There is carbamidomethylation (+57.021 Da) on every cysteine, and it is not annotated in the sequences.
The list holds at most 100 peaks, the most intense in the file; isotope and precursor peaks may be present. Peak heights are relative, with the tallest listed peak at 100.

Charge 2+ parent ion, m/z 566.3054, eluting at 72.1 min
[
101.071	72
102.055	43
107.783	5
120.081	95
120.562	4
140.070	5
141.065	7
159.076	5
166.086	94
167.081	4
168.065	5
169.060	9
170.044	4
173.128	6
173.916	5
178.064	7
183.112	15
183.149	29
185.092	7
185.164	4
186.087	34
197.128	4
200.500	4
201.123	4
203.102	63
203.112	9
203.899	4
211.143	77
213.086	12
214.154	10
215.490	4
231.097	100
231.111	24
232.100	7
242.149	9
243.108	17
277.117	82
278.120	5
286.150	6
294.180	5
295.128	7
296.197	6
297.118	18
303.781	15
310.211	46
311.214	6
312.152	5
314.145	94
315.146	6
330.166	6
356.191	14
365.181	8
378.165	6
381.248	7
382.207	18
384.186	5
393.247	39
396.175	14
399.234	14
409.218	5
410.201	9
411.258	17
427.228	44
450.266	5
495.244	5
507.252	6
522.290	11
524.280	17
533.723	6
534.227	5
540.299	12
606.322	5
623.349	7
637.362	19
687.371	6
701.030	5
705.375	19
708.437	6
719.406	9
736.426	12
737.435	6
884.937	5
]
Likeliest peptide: ANQLPLVTEF, probability 0.99
Modifications: none
Calculated mass: 1130.5972 Da
Explained intensity: 82%
Cleavages seen: 8 of 9
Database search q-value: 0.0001
Protein: Protein disulfide-isomerase (LOC116295368, A0A6P8I2E5)
Protein positions: 227-236
Identified fragments: 231.097: internal TE | 120.081: imm F | 314.145: b3 | 166.086: y1 | 277.117: y2-H2O | 211.143: internal LP | 101.071: imm Q | 203.102: internal TE-CO | 310.211: internal PLV | 427.228: b4 | 102.055: imm E | 186.087: b2 | 183.149: internal LP-CO | 705.375: y6 | 637.362: b6 | 297.118: b3-NH3 | 243.108: internal NQ | 411.258: internal PLVT | 524.280: b5 | 183.112: internal VT-H2O | 396.175: y3 | 399.234: a4 | 356.191: internal NQL | 540.299: internal PLVTE | 213.086: internal TE-H2O | 736.426: b7 | 214.154: internal QL-CO | 169.060: b2-NH3 | 410.201: b4-NH3 | 719.406: b7-NH3 | 242.149: internal QL | 295.128: y2 | 232.100: internal TE 13C | 315.146: b3 13C | 708.437: a7 | 286.150: a3 | 507.252: b5-NH3 | 378.165: y3-H2O | 687.371: y6-H2O | 311.214: internal PLV 13C | 330.166: internal VTE | 173.128: internal VT-CO | 737.435: b7 13C | 312.152: internal VTE-H2O | 278.120: y2-H2O 13C | 495.244: y4 | 409.218: b4-H2O | 201.123: internal VT

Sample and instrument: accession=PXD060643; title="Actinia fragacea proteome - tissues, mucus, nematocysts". Taxonomy: Actinia fragacea. Conditions of this sample: extract: SDT buffer protein extract, trypsin digest. Proteins were cut into peptides with trypsin. Recorded with HCD fragmentation (instrument: Q Exactive HF).